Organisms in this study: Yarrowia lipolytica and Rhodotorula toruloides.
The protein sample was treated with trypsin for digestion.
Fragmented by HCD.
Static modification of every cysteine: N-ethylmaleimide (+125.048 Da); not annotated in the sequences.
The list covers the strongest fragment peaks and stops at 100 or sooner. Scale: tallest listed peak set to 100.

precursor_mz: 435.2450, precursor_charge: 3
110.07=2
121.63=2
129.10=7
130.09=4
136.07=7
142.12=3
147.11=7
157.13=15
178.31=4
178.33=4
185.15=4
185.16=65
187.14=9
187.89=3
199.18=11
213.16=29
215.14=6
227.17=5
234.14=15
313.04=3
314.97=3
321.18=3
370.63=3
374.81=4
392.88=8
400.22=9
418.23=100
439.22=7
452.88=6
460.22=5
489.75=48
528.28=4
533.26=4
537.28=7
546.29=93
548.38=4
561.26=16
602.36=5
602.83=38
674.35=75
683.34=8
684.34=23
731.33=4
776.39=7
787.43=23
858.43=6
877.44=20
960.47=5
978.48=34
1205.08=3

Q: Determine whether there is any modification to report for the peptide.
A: No modification to report.

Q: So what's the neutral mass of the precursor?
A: The m/z less the proton mass (1.00728), all multiplied by 3, is 1302.713 Da.

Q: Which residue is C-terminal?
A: Lysine (K)

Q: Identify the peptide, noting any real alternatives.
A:
- VLITTSRDPSSK, probability 99%

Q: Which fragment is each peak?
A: y1-H2O (129.10) | y1-NH3 (130.09) | y1 (147.11) | a2 (185.16) | int. IT-CO (187.14) | int. LI-CO (199.18) | b2 (213.16) | int. IT (215.14) | int. LI (227.17) | y2 (234.14) | y3 (321.18) | y4-H2O (400.22) | y4 (418.23) | y8 2+ (439.22) | y9 2+ (489.75) | y5 (533.26) | y10-H2O 2+ (537.28) | y10 2+ (546.29) | y11 2+ (602.83) | y7 (776.39) | y8 (877.44) | y9-H2O (960.47) | y9 (978.48)

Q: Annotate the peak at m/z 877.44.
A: For m/z 877.44, the assignment is y8: the last 8 residues (TSRDPSSK), charge 1+.

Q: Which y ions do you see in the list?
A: y1, y2, y3, y4, y5, y7, y8, y9, y10 and y11.

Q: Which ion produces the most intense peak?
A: The peak at m/z 418.23 is assigned to y4, which represents the last 4 residues (PSSK), charge 1+.

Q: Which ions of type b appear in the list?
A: b2.